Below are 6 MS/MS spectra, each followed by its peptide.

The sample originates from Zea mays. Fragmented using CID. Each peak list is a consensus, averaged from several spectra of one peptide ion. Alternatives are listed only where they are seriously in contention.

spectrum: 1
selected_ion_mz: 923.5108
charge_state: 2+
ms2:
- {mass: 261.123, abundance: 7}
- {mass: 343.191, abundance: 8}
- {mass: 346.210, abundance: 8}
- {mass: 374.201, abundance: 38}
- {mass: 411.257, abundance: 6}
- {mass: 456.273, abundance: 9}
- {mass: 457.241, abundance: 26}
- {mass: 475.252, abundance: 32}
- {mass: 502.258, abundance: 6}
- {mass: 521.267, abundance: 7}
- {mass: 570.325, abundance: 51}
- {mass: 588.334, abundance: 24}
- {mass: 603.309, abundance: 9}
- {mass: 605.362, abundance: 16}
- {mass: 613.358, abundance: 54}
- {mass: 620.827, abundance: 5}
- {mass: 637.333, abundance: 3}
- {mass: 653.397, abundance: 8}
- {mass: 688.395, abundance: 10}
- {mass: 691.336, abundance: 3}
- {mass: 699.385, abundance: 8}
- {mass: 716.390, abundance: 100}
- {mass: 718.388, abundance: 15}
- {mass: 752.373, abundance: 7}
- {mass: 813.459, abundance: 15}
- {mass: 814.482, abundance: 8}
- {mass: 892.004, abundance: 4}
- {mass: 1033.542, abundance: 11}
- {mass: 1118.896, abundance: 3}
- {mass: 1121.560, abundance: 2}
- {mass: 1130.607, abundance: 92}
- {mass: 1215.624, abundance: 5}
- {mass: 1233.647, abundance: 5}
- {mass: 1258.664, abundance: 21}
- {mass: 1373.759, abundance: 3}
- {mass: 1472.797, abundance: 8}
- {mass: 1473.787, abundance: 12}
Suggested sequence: M(+15.99)IITLQPGYSIPLLDR
Confidence: 99%
Other possibilities: nothing close
Fragment matches:
261.123  b2
343.191  TLQ internal
346.210  a3
374.201  b3
411.257  b4-64
456.273  ITLQ internal
457.241  b4-18
475.252  b4
570.325  b5-18
588.334  b5
613.358  y5
620.827  y11-18^2+
688.395  a6
716.390  b6
1130.607  y10
1215.624  b11-18
1233.647  b11
1258.664  y11
1472.797  y13
1473.787  y13 13C

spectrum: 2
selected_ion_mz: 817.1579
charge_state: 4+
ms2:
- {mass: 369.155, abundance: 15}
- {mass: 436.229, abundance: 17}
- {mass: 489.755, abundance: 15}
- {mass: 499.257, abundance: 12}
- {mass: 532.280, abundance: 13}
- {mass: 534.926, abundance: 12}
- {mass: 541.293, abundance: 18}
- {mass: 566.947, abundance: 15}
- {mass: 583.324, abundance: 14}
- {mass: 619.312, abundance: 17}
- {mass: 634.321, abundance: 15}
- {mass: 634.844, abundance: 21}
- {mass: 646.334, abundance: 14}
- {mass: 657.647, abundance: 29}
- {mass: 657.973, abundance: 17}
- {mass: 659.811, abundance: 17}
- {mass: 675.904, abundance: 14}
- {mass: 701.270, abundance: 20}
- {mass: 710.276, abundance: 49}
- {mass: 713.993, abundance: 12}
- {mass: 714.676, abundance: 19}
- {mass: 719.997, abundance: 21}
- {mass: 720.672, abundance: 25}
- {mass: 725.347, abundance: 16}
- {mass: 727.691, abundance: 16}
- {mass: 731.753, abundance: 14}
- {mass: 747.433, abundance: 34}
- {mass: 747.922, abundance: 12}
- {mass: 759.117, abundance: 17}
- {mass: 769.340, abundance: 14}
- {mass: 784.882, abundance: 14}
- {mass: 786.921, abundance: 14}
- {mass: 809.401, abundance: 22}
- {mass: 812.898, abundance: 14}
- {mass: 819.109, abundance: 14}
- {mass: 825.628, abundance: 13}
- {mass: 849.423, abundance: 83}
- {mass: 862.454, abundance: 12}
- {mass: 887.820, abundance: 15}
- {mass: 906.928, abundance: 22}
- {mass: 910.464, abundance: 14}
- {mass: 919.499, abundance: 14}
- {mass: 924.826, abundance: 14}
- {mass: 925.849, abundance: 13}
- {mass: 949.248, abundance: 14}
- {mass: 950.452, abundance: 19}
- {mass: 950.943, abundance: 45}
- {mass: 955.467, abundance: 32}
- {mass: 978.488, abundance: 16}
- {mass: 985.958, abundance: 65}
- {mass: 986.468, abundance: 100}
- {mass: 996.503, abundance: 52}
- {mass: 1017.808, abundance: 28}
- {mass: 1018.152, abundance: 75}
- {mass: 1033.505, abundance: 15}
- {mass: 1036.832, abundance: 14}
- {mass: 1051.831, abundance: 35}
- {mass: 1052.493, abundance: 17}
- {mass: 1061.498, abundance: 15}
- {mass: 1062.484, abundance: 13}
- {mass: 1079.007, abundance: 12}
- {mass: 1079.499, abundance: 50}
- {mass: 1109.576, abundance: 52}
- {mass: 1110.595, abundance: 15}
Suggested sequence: LTTSGQHLASLWASDPMYHAHVDPVFASVK
Confidence: 90%
Other possibilities: nothing close
Fragment matches:
436.229  y12^3+
489.755  b10-18^2+
541.293  y10-17^2+
657.647  y18^3+
657.973  y18^3+ 13C
725.347  b7
747.433  y7
784.882  b15^2+
812.898  precursor-17^4+
849.423  y15^2+
862.454  y8
906.928  y16^2+
950.452  y17^2+
978.488  b27^3+
985.958  y18^2+
986.468  y18^2+ 13C
996.503  b10
1017.808  y28^3+
1018.152  y28^3+ 13C
1079.007  y19^2+
1109.576  b11
1110.595  b11 13C

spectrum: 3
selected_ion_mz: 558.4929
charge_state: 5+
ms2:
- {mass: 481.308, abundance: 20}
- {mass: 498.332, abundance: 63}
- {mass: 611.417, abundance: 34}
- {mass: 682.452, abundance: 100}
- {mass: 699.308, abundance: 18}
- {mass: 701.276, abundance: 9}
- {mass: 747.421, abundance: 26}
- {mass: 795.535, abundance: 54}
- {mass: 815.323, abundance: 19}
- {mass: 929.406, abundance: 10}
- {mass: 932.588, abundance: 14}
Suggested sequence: MIGTHFEENHVATGFANHLAIPILR
Confidence: 90%
Other possibilities: nothing close
Fragment matches:
481.308  y4-17
498.332  y4
611.417  y5
682.452  y6
747.421  y14^2+
795.535  y7
932.588  y8

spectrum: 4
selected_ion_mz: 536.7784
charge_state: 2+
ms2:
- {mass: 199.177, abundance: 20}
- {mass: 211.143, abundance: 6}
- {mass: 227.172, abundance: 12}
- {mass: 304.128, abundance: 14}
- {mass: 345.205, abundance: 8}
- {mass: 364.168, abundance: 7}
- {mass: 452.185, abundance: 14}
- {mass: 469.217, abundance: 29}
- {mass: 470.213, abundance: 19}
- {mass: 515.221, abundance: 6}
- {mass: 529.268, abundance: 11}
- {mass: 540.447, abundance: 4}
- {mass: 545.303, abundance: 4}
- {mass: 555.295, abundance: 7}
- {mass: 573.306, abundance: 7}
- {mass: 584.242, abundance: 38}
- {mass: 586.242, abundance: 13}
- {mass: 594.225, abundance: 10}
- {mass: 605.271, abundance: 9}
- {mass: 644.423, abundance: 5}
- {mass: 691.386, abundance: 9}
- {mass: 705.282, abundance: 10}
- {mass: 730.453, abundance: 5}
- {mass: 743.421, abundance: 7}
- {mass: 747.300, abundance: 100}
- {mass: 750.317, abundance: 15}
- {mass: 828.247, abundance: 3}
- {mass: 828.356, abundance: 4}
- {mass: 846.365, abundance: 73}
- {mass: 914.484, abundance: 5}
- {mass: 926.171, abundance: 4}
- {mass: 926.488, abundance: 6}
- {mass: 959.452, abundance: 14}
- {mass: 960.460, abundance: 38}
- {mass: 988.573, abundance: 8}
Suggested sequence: LLVYDYMR
Confidence: 99%
Other possibilities: nothing close
Fragment matches:
199.177  a2
227.172  b2
452.185  y3-17
469.217  y3
470.213  y3 13C
584.242  y4
747.300  y5
828.356  y6-18
846.365  y6
959.452  y7

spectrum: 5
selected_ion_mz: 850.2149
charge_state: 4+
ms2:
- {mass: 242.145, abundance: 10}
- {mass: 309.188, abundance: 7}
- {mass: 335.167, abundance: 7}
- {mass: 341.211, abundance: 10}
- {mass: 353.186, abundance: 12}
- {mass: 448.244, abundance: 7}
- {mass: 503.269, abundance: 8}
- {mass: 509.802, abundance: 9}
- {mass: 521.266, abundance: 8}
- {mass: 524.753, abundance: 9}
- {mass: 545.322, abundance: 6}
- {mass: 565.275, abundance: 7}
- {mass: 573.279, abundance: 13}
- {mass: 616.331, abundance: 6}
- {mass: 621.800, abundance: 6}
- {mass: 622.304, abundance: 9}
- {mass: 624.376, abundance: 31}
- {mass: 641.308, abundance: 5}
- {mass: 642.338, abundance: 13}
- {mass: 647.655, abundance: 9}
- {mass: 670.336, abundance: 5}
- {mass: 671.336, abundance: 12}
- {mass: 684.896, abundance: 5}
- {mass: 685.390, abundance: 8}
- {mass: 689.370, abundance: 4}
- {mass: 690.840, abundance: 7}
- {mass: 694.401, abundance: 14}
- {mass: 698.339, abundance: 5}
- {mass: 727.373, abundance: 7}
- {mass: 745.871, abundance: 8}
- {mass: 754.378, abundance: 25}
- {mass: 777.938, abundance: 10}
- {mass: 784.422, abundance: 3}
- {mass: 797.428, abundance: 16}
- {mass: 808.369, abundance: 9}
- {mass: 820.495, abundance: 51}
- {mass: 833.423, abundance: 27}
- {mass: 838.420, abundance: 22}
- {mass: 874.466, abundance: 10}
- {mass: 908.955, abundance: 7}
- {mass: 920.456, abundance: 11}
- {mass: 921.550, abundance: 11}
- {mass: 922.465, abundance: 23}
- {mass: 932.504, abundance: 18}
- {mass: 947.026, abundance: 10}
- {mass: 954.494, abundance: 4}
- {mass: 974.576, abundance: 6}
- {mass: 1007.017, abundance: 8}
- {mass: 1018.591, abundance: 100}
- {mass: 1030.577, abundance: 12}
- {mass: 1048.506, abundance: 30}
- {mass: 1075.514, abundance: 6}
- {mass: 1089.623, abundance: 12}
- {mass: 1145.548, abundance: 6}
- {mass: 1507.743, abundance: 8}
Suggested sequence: LQVADNAAHQPPPPAPAPAPAPSLAPTPVPAALPR
Confidence: 90%
Other possibilities: nothing close
Fragment matches:
242.145  b2
341.211  b3
509.802  y10^2+
521.266  PAPAPS internal
524.753  b10^2+
545.322  y11^2+
573.279  b11^2+
621.800  b12^2+
624.376  y6
641.308  b6
670.336  b13^2+
684.896  y14-18^2+
685.390  y14-17^2+
745.871  b15-17^2+
754.378  b15^2+
777.938  y16^2+
820.495  y8
838.420  b17^2+
920.456  b9
921.550  y9
922.465  b19^2+
1018.591  y10
1048.506  b10
1089.623  y11
1145.548  b11
1507.743  b15

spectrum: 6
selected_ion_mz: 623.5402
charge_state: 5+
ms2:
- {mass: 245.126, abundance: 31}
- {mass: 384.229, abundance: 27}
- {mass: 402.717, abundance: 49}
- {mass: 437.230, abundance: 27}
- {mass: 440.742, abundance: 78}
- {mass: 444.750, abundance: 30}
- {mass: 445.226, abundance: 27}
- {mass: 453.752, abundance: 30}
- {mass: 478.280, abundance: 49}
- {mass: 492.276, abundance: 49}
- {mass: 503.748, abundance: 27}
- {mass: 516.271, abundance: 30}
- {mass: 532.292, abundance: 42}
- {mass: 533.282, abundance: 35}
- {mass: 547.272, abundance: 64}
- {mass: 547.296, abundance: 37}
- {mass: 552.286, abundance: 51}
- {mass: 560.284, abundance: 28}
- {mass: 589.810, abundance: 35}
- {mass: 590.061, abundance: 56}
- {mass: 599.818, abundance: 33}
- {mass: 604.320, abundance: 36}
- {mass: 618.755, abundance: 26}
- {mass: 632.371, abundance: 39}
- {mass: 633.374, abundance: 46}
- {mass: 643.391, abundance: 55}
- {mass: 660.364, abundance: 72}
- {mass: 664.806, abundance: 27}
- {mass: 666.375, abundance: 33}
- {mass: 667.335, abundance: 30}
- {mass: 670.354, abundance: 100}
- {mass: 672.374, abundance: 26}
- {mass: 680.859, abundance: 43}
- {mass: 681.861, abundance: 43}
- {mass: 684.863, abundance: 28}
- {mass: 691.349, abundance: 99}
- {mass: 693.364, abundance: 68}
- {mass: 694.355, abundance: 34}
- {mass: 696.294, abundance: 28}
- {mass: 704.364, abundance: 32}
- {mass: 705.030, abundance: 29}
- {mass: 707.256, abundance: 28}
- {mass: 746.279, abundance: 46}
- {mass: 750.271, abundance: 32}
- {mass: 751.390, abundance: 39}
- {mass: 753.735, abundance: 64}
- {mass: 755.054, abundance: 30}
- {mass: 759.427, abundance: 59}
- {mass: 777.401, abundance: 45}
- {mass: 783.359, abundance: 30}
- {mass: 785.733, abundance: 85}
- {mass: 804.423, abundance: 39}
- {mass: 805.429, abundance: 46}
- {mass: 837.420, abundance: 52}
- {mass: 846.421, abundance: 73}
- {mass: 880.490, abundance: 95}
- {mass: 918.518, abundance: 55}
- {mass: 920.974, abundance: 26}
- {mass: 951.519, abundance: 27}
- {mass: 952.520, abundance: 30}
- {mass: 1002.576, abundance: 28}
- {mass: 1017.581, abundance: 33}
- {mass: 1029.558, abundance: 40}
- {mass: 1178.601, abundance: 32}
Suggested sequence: LPPSPPAVPFLGHLHLLASEC(+57.02)PLHSSLAR
Confidence: 90%
Other possibilities: nothing close
Fragment matches:
440.742  y8^2+
445.226  GHLH internal
492.276  b5
516.271  y5-17
547.272  PPSPPA internal
552.286  PFLGH internal
632.371  a7
660.364  b7
670.354  y6
704.364  y19^3+
759.427  b8
777.401  y14^2+
785.733  y21^3+
837.420  y15-17^2+
880.490  y8